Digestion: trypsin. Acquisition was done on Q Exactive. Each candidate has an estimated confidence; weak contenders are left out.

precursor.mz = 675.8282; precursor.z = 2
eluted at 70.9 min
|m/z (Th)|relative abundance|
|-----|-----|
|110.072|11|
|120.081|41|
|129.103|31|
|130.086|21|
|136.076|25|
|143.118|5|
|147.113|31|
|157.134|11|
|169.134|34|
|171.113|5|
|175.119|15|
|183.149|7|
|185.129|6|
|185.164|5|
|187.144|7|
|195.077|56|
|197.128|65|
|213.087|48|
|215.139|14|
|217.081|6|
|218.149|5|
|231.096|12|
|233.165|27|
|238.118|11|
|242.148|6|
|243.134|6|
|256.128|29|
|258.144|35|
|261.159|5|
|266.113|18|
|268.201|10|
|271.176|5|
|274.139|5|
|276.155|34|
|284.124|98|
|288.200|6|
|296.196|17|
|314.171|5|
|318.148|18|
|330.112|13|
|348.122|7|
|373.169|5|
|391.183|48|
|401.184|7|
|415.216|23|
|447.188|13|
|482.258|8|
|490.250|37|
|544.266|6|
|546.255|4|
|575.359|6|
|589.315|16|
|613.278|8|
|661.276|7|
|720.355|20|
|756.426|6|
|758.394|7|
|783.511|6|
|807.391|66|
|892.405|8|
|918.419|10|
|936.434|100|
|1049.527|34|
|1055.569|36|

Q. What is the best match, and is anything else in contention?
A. [Acetyl]-TSAIESMVVDEK (0.99)

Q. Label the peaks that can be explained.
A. 129.103 y1-H2O, 130.086 y1-NH3, 147.113 y1, 157.134 internal AI-CO, 185.129 internal AI, 213.087 b2-H2O, 215.139 internal IE-CO, 217.081 internal ES, 231.096 b2, 243.134 internal IE, 258.144 y2-H2O, 274.139 a3, 276.155 y2, 284.124 b3-H2O, 314.171 internal AIE, 318.148 internal SMV, 330.112 internal ESM-H2O, 348.122 internal ESM, 373.169 y3-H2O, 391.183 y3, 415.216 b4, 447.188 internal ESMV, 490.250 y4, 544.266 b5, 589.315 y5, 613.278 b6-H2O, 720.355 y6, 807.391 y7, 918.419 y8-H2O, 936.434 y8, 1049.527 y9

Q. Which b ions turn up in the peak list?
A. b2, b4 and b5.

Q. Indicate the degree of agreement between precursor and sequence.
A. +2.5 ppm, based on a calculated m/z of 675.8265.